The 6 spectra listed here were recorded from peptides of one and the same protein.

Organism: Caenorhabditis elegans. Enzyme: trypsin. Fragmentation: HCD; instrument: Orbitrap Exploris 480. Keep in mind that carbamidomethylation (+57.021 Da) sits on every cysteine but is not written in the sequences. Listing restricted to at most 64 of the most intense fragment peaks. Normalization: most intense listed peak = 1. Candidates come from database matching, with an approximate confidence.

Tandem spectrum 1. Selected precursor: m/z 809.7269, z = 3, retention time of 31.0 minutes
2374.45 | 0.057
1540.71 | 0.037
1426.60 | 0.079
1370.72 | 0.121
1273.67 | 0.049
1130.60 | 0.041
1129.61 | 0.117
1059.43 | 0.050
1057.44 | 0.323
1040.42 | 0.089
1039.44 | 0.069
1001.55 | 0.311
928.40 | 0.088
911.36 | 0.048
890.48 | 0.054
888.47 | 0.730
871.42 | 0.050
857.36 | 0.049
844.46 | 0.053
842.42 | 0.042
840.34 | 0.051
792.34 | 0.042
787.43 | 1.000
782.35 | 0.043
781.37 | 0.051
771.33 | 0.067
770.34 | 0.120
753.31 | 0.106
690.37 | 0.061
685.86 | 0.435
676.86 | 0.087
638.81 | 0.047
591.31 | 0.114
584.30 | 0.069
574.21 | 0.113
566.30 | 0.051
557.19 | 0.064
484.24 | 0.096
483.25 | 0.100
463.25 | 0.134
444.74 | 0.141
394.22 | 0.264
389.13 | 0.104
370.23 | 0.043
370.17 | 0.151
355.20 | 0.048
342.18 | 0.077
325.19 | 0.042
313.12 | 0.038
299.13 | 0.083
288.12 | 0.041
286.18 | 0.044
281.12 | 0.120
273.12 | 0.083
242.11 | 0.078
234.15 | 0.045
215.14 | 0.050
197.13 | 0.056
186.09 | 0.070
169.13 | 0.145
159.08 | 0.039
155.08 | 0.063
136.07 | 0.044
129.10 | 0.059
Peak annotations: y2 +SK (234.15), y4 +TQ (463.25), y5 +Q (591.31), y6 +V (690.37), y7 +P (787.43), y7 2+ (394.22), y8 +T (888.47), y8 2+ (444.74), y9 +I (1001.55), y11 +GA (1129.61), y13 +GS (1273.67), y14 +P (1370.72), y14 2+ (685.86), b2 +AN (186.09), b3 +S (273.12), b6 +GED (574.21), b8 +PV (770.34), b9 +S (857.36), b10 +A (928.40), b11 +E (1057.44), b16 (1426.60), y1-H2O (129.10), y14-H2O 2+ (676.86), b4-NH3 (313.12), b8-NH3 (753.31), b9-NH3 (840.34), b10-NH3 (911.36), b11-H2O (1039.44), b11-NH3 (1040.42), internal-PG (155.08), internal-SA (159.08), internal-PV-CO (169.13), internal-PV (197.13), internal-IT (215.14), internal-PGS (242.11), internal-AIT (286.18), internal-SAE (288.12), internal-PGSG (299.13), internal-PVQ (325.19), internal-PVSA (355.20), internal-PGSGA (370.17), internal-SGED (389.13), internal-PGSGAI (483.25)
Rank 1: ANSGEDPVSAEPGSGAITPVQTQSK
Match probability: 99%

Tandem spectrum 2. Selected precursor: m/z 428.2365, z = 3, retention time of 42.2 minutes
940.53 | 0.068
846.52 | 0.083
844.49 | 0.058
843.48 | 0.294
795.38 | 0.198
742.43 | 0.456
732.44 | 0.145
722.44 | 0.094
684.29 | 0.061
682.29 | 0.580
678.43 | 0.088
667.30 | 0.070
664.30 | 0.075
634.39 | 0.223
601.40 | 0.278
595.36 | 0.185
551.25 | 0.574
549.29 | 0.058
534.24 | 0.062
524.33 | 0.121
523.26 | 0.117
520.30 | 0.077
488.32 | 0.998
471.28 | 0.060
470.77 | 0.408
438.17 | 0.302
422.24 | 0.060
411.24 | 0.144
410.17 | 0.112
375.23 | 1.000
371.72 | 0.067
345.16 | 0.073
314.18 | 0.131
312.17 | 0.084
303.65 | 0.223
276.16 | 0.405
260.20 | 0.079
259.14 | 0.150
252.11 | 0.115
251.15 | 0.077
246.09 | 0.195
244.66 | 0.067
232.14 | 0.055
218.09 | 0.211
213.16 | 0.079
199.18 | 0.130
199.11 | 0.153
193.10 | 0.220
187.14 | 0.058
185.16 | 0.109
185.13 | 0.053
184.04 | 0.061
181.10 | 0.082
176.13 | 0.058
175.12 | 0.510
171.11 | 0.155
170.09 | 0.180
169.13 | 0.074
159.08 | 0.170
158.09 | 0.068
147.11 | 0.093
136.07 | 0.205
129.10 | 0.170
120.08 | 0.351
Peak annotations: y1 +R (175.12), y2 +T (276.16), y3 +V (375.23), y4 +L (488.32), y4 2+ (244.66), y5 +I (601.40), y6 +M (732.44), b4 (438.17), b5 +L (551.25), b6 +M (682.29), b7 +I (795.38), y1-NH3 (158.09), y2-NH3 (259.14), a2 (159.08), a4 (410.17), a5 (523.26), internal-LV-CO (185.16), internal-LV (213.16), internal-HL (251.15), internal-NH (252.11)
Rank 1: DANHLMILVTR
Match probability: 99%

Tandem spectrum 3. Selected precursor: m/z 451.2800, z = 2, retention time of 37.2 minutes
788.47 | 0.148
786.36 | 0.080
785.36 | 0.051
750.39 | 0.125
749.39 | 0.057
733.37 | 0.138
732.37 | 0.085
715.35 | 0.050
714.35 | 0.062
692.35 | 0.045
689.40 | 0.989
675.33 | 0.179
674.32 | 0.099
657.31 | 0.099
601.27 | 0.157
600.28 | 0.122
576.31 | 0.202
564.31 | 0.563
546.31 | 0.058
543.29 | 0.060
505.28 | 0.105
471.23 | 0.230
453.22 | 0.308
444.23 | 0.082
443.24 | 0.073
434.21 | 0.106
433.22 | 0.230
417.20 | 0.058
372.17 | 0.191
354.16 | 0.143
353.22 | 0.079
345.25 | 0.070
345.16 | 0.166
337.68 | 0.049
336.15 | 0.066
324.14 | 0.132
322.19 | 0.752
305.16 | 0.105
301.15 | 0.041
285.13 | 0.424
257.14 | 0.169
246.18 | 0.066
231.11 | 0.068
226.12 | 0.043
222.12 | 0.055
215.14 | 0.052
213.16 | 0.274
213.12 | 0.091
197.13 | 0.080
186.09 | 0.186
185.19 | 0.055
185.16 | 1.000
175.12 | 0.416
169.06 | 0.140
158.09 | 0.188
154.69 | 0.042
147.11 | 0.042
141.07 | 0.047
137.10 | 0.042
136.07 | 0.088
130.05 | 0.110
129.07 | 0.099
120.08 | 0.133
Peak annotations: y1 +K (147.11), y2 +V (246.18), y3 +V (345.25), y4 +C (505.28), y5 +A (576.31), y6 +L (689.40), y7 +V (788.47), b2 +LV (213.16), a2 (185.16), internal-LAC (345.16), internal-VLAC (444.23)
Rank 1: LVLACVVK
Match probability: 99%

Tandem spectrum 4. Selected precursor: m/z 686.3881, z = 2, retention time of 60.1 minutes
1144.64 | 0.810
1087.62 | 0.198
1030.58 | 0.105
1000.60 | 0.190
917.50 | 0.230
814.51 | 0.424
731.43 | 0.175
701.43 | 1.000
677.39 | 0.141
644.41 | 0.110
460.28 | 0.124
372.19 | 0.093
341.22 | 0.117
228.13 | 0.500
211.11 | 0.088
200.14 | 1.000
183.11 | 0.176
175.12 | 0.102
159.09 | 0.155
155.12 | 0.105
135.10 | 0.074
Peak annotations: y1 +R (175.12), y4 +TIA (460.28), y6 +AI (644.41), y7 +G (701.43), y8 +L (814.51), y9 +W (1000.60), y10 +S (1087.62), y11 +G (1144.64), b2 +NL (228.13), b4 +GS (372.19), b2-NH3 (211.11), a2 (200.14), precursor-H2O 2+ (677.39), Imm-W (159.09)
Rank 1: NLGSWLGAITIAR
Match probability: 99%

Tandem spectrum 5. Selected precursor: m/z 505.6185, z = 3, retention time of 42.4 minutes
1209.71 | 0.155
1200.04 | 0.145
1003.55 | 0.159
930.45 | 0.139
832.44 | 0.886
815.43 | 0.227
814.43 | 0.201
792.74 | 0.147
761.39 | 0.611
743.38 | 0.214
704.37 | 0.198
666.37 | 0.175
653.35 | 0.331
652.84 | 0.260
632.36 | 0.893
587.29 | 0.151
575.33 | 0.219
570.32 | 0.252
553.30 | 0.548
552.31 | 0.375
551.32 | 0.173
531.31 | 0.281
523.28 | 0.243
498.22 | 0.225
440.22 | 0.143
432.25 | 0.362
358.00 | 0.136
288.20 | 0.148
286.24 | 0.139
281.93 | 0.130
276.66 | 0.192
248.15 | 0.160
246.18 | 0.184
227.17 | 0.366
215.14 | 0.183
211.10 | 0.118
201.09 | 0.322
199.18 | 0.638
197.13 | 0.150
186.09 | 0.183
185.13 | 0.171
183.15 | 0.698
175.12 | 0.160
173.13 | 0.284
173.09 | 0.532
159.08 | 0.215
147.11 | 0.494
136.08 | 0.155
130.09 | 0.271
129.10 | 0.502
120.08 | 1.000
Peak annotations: y1 +K (147.11), y2 +V (246.18), y4 +DA (432.25), y5 +V (531.31), y6 +T (632.36), y7 +E (761.39), y8 +A (832.44), b2 +LL (227.17), b6 (570.32), y1-H2O (129.10), y1-NH3 (130.09), y7-H2O (743.38), y8-H2O (814.43), b6-H2O (552.31), b6-NH3 (553.30), b7-NH3 (666.37), a2 (199.18), internal-TG (159.08), internal-AE-CO (173.09), internal-LA (185.13), internal-AN (186.09), internal-AE (201.09)
Rank 1: LLANTGIAETVDAVK
Match probability: 99%

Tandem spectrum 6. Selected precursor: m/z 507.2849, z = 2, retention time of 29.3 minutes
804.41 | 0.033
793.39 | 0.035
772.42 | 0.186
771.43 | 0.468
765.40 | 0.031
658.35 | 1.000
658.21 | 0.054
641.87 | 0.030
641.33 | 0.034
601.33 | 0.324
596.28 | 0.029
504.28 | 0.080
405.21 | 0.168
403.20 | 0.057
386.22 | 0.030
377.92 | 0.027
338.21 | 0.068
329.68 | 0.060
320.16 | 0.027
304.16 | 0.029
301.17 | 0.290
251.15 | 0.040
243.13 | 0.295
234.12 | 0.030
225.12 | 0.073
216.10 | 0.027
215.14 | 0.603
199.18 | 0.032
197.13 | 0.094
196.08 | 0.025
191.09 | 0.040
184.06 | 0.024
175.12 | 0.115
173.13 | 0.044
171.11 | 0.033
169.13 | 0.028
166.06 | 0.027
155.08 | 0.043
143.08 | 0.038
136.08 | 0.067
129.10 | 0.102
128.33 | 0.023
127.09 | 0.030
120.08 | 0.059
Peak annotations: y1 +R (175.12), y2 +E (304.16), y3 +T (405.21), y4 +V (504.28), y5 +P (601.33), y5 2+ (301.17), y6 +G (658.35), y6 2+ (329.68), y7 +I (771.43), y7 2+ (386.22), b2 +EL (243.13), y6-NH3 (641.33), b2-H2O (225.12), b3-H2O (338.21), a2 (215.14), internal-GP-CO (127.09), internal-GP (155.08), internal-PV-CO (169.13), internal-IG (171.11), internal-PV (197.13)
Rank 1: ELIGPVTER
Match probability: 99%

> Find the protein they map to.
CCR4-NOT transcription complex subunit let-711 (let-711, Q20937).